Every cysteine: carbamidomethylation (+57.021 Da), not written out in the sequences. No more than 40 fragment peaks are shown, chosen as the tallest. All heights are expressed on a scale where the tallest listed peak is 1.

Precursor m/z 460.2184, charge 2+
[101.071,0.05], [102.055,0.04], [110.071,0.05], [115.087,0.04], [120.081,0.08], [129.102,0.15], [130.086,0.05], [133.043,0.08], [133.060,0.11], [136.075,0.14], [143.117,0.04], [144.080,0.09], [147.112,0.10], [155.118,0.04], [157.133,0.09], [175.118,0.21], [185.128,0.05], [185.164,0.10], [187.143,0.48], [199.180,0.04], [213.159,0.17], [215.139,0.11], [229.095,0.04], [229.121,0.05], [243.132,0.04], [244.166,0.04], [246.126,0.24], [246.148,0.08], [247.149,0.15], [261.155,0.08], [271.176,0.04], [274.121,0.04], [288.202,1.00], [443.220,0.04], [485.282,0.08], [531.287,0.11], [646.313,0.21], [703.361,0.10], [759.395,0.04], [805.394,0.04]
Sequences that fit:
- CLDGALDR (confidence 0.85)
- CLDGADLR (confidence 0.10)
The order of two neighbouring residues is in doubt.
PTMs: only the fixed ones
Formula: C36H62N12O14S
Bond coverage: 4 of 7
Measured neutral mass: 918.422 Da
Peptide ends: one end was not made by the enzyme
Order taken from the database: G4-D7
Annotated peaks for the first candidate: 133.04 -> a1 | 175.12 -> y1 | 229.12 -> y4-NH3++ | 246.13 -> a2 | 274.12 -> b2 | 531.29 -> y5 | 646.31 -> y6 | 759.40 -> y7

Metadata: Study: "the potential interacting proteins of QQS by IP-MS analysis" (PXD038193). The material is from Arabidopsis thaliana. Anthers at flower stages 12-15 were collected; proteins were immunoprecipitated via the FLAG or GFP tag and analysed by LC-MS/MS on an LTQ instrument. Conditions of this sample: material: anthers; time: flower stage 12-15; genotype: QQS overexpression (35S:QQS-GFP); extract: anti-GFP immunoprecipitation. Proteins were cut into peptides with trypsin. Instrument: LTQ, HCD.